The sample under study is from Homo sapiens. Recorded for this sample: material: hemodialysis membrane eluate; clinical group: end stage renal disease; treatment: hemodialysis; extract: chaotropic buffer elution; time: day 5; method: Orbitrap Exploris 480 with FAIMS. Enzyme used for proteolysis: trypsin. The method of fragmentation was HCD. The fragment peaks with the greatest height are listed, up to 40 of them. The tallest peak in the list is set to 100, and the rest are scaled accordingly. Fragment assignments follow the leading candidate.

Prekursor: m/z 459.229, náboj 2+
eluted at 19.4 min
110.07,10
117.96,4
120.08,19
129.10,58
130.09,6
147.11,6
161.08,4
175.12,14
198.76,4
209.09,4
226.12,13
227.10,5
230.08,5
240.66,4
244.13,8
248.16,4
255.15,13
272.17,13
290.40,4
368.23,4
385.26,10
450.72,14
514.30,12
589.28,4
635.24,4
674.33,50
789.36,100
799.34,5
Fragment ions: {"y1": 175.12, "b2-NH3": 227.10, "b2": 244.13, "y2-NH3": 255.15, "y2": 272.17, "y3-NH3": 368.23, "y3": 385.26, "parent-NH3++": 450.72, "y4": 514.30, "y5": 674.33, "y6": 789.36}
Suggested sequence: KDC[Carbamidomethyl]ELPR
Certainty: secure
PTMs: carbamidomethylation on C3 | Formula: C37H64N12O13S | Theoretical neutral mass: 916.4437 Da | Matched intensity: 61% | Backbone bonds with an ion: 6 of 6 | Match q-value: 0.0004 | Taxon: Homo sapiens